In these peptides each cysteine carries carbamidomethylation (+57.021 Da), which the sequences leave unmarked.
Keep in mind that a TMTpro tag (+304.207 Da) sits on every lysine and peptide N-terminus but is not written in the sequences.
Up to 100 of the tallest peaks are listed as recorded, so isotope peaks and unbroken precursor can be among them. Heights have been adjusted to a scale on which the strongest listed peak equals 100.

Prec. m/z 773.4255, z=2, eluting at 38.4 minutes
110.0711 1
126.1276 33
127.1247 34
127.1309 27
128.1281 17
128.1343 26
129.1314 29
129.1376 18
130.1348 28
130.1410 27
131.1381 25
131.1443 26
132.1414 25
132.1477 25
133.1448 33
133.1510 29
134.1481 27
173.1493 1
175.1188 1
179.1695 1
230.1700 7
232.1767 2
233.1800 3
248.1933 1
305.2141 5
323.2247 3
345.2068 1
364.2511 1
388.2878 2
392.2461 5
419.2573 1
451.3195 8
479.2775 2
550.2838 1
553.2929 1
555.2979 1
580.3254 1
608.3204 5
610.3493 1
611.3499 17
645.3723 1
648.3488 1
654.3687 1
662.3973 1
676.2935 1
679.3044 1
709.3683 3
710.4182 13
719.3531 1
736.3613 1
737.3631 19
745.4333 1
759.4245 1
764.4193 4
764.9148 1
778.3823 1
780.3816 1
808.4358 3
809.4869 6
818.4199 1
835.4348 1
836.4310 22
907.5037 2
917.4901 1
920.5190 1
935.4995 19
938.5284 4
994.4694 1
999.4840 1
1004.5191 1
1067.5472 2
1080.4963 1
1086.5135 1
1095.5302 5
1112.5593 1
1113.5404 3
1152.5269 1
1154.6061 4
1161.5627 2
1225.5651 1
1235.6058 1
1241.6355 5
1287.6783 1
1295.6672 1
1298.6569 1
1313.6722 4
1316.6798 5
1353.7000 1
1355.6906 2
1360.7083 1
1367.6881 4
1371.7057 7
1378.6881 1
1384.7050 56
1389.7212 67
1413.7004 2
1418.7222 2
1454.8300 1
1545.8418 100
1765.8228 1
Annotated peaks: p at 1545.8418, reporter ion at 127.1247, reporter ion at 133.1448, reporter ion at 126.1276, reporter ion at 129.1314, reporter ion at 133.1510, reporter ion at 130.1348, reporter ion at 134.1481, reporter ion at 130.1410, reporter ion at 127.1309, reporter ion at 128.1343, reporter ion at 131.1443, reporter ion at 131.1381, reporter ion at 132.1477, reporter ion at 132.1414, b5 at 836.4310, b4 at 737.3631, b6 at 935.4995, reporter ion at 129.1376, y2 at 611.3499, reporter ion at 128.1281, y3 at 710.4182, y1 at 451.3195, y4 at 809.4869, cleaved tag at 305.2141, b7 at 1095.5302, b3 at 608.3204, b1 at 392.2461, y5 at 938.5284, y7 at 1154.6061, p-H2O++ at 764.4193, a5 at 808.4358, a4 at 709.3683, b2 at 479.2775, a6 at 907.5037, a3 at 580.3254, p-H2O++ M+1 at 764.9148, a1 at 364.2511, b6-H2O at 917.4901, b5-H2O at 818.4199, y5-H2O at 920.5190, b4-H2O at 719.3531
Interpretation: SSEEVVCK (confidence 0.99)
Modifications: only the fixed ones; Molecular formula: C53[13C]14H114N12[15N]4O22S; Precursor error: -0.1 ppm; Matched intensity: 77%; Backbone bonds with an ion: 7 of 7; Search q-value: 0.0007; Protein: Acyl-coenzyme A thioesterase THEM4 (Them4, Q566R0); Location: 28-35; Organism: Rattus norvegicus

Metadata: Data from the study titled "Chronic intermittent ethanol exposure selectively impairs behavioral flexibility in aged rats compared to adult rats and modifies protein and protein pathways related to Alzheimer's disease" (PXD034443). Sample from Rattus norvegicus. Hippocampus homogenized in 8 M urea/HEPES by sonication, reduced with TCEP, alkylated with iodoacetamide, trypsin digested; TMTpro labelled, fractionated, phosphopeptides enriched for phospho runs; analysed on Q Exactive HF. Sample details: material: hippocampus; time: young adult (8 weeks old at start); tmt mix: ethanol gavage and water gavage rats; fraction: 18. Enzyme: trypsin. Data acquired on Q Exactive HF.